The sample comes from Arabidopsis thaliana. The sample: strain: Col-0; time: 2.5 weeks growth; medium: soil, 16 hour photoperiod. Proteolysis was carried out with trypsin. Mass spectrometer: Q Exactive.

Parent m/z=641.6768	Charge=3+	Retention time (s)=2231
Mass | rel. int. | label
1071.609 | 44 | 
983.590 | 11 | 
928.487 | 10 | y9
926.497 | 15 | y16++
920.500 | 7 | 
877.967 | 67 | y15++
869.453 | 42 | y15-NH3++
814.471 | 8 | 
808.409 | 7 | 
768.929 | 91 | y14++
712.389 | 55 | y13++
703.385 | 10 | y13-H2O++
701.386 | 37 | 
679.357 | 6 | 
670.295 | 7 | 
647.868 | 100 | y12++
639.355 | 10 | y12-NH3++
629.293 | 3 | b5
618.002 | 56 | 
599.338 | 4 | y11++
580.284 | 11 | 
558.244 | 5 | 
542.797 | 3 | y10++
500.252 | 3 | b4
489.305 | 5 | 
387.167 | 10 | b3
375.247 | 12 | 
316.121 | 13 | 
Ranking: {"APW(+31.99)LEPLRGPNGLDLSR": "90%"}
Calculated monoisotopic mass: 1922.0010 Da; Error: +3.9 ppm; Intensity explained: 65%; Cleavages seen: 8 of 16; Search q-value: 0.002; Protein: Photosystem II CP43 reaction center protein (psbC, P56778); Protein positions: 363-379; Taxon: Arabidopsis thaliana; Neutral mass: 1922.009 Da; Order not fixed by the main ion series: G9-R17